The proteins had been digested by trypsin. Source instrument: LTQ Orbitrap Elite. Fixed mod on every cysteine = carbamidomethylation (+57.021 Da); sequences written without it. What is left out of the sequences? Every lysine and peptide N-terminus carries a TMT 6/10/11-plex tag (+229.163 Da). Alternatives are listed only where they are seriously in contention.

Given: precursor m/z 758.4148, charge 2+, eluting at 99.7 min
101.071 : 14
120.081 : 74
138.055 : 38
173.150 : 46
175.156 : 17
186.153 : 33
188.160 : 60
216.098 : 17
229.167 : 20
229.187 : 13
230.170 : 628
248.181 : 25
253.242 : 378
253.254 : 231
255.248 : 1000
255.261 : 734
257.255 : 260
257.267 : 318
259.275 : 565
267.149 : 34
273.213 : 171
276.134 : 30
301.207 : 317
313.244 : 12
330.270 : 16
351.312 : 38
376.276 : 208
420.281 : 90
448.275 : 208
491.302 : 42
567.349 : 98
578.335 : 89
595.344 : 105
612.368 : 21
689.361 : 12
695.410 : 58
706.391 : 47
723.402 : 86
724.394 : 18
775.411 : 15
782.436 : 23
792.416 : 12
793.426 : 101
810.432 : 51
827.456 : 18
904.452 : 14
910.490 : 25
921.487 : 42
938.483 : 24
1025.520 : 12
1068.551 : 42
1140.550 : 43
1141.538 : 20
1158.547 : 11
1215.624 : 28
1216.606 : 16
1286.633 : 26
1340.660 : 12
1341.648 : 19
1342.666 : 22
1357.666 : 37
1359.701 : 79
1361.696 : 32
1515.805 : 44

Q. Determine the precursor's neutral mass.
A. First m/z − 1.00728, then × 2: 1514.815 Da.

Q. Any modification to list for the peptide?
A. No, none to report.

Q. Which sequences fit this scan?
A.
#1 AFFQSQSDK (near certain)

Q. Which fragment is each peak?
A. 101.07 (immonium Q), 120.08 (immonium F), 230.17 (intact tag), 273.21 (a1), 301.21 (b1), 376.28 (y1), 420.28 (a2), 448.28 (b2), 491.30 (y2), 567.35 (a3), 578.34 (y3), 595.34 (b3), 689.36 (y4-NH3), 695.41 (a4), 706.39 (y4), 723.40 (b4), 775.41 (y5-H2O), 782.44 (a5), 792.42 (b5-H2O), 793.43 (y5), 810.43 (b5), 904.45 (y6-NH3), 921.49 (y6), 1025.52 (b7), 1068.55 (y7), 1140.55 (b8), 1215.62 (y8)